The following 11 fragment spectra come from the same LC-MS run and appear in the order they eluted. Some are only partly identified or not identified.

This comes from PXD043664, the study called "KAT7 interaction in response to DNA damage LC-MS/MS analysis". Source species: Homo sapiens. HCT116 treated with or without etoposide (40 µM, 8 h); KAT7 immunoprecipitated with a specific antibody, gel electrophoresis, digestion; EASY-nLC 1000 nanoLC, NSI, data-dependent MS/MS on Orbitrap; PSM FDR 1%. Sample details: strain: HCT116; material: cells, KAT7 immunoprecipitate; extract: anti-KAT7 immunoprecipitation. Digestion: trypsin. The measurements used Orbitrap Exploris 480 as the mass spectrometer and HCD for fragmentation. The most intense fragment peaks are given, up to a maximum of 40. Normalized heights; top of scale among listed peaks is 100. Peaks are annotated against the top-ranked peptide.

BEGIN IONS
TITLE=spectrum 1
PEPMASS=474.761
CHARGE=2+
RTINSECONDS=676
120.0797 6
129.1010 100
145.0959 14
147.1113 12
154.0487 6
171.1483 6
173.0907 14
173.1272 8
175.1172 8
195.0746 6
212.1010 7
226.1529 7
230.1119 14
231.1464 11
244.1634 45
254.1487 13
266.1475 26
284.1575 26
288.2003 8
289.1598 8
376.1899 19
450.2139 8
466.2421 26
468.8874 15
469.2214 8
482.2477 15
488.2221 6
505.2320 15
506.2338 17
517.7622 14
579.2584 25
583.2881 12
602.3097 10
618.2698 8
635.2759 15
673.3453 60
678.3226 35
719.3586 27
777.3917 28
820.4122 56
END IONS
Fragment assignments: 147.1113: y1 +K, 244.1634: y2 +P, 602.3097: y5 +ETQ, 673.3453: y6 +A, 820.4122: y7 +F, 129.1010: y1-H2O, 226.1529: y2-H2O, 230.1119: b4-NH3^2, 466.2421: prec-NH3^2, 120.0797: immonium F
Suggested sequence: KFAETQPK, probability 90%
Apparently also in the isolation window: ATVVESSEK (2+), giving 173.0907: b2, 450.2139: y4, 579.2584: y5, 678.3226: y6, 777.3917: y7

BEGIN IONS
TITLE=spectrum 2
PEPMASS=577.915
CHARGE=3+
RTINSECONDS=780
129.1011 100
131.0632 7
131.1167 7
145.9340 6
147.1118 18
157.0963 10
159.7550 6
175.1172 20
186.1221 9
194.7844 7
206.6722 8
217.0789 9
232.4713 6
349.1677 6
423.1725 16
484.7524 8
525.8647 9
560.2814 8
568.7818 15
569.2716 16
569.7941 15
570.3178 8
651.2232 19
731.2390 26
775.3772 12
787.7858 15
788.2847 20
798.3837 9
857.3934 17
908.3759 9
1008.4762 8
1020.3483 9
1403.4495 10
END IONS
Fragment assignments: no ion series assigned
Suggested sequence: unidentified

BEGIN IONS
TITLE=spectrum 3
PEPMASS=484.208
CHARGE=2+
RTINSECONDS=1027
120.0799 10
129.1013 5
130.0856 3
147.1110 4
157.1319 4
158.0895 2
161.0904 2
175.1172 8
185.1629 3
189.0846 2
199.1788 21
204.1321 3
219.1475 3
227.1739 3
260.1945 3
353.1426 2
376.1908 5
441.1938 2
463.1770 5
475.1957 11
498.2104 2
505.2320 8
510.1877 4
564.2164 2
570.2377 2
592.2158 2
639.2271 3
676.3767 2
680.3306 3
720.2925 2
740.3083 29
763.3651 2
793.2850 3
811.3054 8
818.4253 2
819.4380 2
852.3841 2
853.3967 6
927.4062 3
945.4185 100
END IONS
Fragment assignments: no ion series assigned
Suggested sequence: no confident match

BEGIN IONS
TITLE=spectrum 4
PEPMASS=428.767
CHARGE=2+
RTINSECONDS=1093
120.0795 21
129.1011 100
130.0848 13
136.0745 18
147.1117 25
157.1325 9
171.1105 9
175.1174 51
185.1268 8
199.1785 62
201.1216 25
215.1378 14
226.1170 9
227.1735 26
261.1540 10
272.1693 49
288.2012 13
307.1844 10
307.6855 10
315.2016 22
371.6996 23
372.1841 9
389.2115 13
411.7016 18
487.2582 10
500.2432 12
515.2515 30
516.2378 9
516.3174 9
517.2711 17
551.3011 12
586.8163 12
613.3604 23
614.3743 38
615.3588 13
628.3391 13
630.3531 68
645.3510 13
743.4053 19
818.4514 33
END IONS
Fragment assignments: no ion series assigned
Suggested sequence: unknown

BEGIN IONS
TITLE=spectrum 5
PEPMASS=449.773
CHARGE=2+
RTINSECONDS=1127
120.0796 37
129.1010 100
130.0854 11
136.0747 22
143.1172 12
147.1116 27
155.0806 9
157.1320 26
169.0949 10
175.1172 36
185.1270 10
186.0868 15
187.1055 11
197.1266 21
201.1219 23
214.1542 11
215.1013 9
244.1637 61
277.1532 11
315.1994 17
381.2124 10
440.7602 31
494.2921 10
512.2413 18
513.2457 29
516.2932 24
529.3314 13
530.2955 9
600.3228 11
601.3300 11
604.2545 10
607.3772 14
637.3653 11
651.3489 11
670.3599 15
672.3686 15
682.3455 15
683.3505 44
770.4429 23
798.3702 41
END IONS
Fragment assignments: 147.1116: y1 +K, 381.2124: y3 +YA, 494.2921: y4 +I, 607.3772: y5 +I, 770.4429: y6 +Y, 129.1010: y1-H2O, 130.0854: y1-NH3, 201.1219: y2-NH3, 440.7602: prec-H2O^2, 136.0747: immonium Y
Suggested sequence: KYIIYAK, probability 95%

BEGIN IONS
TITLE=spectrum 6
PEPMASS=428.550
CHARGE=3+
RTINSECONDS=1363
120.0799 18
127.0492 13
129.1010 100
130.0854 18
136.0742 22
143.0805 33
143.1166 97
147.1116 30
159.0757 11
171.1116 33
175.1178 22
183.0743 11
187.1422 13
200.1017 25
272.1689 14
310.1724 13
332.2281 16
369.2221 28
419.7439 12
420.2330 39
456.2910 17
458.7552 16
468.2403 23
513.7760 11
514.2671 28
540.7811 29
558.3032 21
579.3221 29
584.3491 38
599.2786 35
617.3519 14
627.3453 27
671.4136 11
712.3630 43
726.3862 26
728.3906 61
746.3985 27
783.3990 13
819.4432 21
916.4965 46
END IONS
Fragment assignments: no ion series assigned
Suggested sequence: no confident match

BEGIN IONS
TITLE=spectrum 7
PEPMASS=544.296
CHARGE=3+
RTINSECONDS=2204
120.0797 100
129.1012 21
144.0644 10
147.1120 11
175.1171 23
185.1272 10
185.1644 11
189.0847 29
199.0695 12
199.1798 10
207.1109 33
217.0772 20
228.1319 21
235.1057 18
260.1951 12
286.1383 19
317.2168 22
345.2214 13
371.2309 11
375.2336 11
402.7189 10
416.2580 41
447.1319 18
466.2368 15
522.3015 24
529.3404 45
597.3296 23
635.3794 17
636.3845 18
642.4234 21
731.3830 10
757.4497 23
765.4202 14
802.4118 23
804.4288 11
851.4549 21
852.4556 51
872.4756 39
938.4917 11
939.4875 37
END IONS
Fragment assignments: no ion series assigned
Suggested sequence: unknown

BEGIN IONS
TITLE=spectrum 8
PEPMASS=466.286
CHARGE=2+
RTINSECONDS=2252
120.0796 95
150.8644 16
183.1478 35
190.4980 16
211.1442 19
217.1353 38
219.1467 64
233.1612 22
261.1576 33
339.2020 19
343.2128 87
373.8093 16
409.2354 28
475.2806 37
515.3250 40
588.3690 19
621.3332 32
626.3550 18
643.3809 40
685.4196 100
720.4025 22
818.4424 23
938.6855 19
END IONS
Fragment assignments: no ion series assigned
Suggested sequence: not identified

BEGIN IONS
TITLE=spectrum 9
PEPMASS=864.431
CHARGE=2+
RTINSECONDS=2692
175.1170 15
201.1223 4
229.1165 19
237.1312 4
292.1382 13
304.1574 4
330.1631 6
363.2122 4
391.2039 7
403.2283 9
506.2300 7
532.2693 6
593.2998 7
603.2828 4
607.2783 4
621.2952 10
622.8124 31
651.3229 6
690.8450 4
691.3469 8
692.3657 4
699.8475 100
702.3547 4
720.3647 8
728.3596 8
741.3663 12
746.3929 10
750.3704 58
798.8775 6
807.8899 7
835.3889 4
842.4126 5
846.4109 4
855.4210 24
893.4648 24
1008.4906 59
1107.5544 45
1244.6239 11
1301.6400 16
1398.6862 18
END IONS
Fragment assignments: no ion series assigned
Suggested sequence: none found

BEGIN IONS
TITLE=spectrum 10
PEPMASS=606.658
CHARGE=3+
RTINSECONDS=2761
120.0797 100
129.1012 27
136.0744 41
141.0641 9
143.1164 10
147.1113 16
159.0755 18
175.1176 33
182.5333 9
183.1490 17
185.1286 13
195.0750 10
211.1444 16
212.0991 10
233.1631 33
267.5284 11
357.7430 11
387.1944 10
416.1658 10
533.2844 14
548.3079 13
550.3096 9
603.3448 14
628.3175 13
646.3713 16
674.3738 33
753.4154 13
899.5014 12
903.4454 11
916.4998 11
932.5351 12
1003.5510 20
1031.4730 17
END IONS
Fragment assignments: no ion series assigned
Suggested sequence: unknown

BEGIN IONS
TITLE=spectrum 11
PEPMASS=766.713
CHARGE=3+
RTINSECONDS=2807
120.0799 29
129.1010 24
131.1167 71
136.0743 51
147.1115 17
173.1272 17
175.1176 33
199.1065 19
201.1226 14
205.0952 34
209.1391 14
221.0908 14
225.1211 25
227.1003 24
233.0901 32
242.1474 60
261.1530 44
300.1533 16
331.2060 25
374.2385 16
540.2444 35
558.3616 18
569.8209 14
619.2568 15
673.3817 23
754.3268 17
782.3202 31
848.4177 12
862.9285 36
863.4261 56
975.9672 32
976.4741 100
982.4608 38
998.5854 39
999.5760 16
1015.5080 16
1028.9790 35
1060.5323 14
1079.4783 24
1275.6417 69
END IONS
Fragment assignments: no ion series assigned
Suggested sequence: no peptide assigned